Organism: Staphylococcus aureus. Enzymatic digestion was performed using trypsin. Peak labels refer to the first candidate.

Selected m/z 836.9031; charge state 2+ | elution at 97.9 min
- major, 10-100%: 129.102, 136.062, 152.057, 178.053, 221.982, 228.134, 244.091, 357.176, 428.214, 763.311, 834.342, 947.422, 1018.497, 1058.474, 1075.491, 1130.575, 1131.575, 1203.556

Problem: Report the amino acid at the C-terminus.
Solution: Lysine (K)

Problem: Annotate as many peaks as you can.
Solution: {"y6": 763.311, "y7": 834.342, "y9": 1075.491, "y10": 1203.556, "b2": 228.134, "b3": 357.176, "y1-H2O": 129.102, "y9-NH3": 1058.474, "internal NE": 244.091, "internal QLAD": 428.214}

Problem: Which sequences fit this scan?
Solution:
#1 INELQQLADENEEK, near certain, 99%

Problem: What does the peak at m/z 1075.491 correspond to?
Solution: m/z 1075.491 is identified as y9, representing the last 9 residues (QLADENEEK), charge 1+.